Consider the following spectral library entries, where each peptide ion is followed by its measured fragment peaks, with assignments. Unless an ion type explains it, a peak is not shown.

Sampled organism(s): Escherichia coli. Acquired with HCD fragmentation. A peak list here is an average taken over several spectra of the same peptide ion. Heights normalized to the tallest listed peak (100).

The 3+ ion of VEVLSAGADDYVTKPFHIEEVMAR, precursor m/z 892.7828
185.165	12	internal VL-CO
213.160	9	internal VL
215.139	6	internal IE-CO
216.098	3	internal SAG
229.118	100	b2
230.150	7	internal TK
243.134	4	internal IE
300.192	5	a3
328.187	48	b3
342.203	5	internal EVL
441.272	5	b4
476.264	6	y4
605.309	5	y5
614.811	6	y10²⁺
678.860	4	y11²⁺
729.382	7	y12²⁺
734.350	8	y6
778.917	5	y13²⁺
847.432	8	y7
860.450	13	y14²⁺
917.960	8	y15²⁺
918.464	11	y15²⁺+i
975.478	9	y16²⁺
984.492	7	y8
1010.994	7	y17²⁺
1039.506	30	y18²⁺
1075.026	21	y19²⁺
1109.537	5	y20-H2O²⁺
1118.544	45	y20²⁺
1131.559	4	y9
1175.091	20	y21²⁺
1224.618	10	y22²⁺
1228.615	68	y10
1356.708	9	y11
1457.757	16	y12
ID confidence: 99%